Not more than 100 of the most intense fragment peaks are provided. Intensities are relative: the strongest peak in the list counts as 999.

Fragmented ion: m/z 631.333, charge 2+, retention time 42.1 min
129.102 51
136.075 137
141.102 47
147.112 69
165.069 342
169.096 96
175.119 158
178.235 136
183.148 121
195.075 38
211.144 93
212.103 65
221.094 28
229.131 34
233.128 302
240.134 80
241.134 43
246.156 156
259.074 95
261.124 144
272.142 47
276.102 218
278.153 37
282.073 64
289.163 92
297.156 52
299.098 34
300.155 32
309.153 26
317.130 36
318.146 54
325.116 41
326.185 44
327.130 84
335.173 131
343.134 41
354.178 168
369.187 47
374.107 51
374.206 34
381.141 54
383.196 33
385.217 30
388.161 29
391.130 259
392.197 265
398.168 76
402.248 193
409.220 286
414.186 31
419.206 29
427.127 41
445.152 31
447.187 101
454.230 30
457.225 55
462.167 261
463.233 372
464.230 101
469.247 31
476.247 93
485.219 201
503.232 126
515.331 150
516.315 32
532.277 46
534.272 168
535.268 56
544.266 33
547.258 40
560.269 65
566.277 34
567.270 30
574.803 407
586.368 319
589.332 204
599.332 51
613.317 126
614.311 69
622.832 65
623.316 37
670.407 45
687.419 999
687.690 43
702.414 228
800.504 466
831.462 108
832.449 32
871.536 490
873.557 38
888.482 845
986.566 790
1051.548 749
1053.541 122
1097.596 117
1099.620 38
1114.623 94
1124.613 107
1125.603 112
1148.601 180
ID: M(+15.99)QDAITAILNR
Chance of being right: 0.99
Could also be: none
Modified residues: oxidation on M1
Molecular formula: C52H92N16O18S
Calculated mass: 1260.6496 Da
Intensity explained: 37%
Bond coverage: 10 of 10
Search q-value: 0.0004
Neutral mass: 1260.651 Da
Peak labels: y1 175.119 | b2-CH4SO 212.103 | b2-NH3 259.074 | b2 276.102 | y2 289.163 | int. DAI 300.155 | b3-CH4SO 327.130 | b3-NH3 374.107 | y3-NH3 385.217 | b3 391.130 | b4-CH4SO 398.168 | y3 402.248 | b4 462.167 | y4 515.331 | y5 586.368 | parent-CH4SO++ 599.332 | y6 687.419 | y7 800.504 | y8 871.536 | y9 986.566 | y10-NH3 1097.596 | y10 1114.623
Further peaks fit a co-eluting peptide: IPYGELLTEAR (2+, m/z 631.34): b2 211.144 | y2 246.156 | b3 374.206 | y4 476.247 | y5 589.332 | y6 702.414 | y7 831.462 | y8 888.482 | y9 1051.548 | y10 1148.601

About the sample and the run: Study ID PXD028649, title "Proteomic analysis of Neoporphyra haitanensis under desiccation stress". Material from Pyropia haitanensis was analysed. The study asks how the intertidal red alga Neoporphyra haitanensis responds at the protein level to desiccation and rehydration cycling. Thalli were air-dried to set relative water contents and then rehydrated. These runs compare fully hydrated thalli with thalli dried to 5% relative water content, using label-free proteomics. Sample conditions: material: thalli; treatment: desiccation to 5% relative water content. The digest was prepared with trypsin. The spectra come from Orbitrap Fusion Lumos, and fragmentation was by HCD.